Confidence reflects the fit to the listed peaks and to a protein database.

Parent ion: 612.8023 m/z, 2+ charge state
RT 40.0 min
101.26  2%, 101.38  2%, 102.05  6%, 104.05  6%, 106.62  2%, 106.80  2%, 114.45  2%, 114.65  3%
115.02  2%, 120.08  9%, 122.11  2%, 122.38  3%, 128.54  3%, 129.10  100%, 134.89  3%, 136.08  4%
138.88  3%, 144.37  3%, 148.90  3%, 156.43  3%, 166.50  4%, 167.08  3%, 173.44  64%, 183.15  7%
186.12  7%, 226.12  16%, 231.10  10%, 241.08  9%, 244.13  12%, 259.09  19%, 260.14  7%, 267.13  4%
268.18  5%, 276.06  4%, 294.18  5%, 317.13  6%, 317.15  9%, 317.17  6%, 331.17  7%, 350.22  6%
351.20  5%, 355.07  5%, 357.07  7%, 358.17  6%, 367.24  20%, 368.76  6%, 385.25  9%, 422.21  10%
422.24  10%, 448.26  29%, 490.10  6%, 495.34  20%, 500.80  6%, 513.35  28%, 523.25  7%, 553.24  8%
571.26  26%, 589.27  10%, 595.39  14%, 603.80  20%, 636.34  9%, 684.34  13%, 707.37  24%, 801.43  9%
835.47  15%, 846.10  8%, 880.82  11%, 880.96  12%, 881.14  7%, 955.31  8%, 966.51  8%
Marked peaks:
* 294.18 = y(2)
* 523.25 = y(4)
* 636.34 = y(5)
* 707.37 = y(6)
* 835.47 = y(7)
* 966.51 = y(8)
* 259.09 = b(2)
* 589.27 = b(5)
* 241.08 = b(2)-H2O
* 571.26 = b(5)-H2O
* 684.34 = b(6)-H2O
* 102.05 = a(1)
* 231.10 = a(2)
* 603.80 = precursor-H2O(2+)
* 358.17 = internal NDK
* 104.05 = imm. M
* 120.08 = imm. F
Best match: EEMKALNDKF [very strong]
Modified residues: none
Theoretical neutral mass: 1223.5856 Da
Explained intensity: 27%
Bond coverage: 6 of 9
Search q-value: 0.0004
Species: Homo sapiens
Residues the ladder does not order: N7-D8, K9-F10

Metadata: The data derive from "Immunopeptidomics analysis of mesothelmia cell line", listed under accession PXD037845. Source species: Homo sapiens. Sample preparation did not include digestion with a protease. Instrument: Orbitrap Fusion.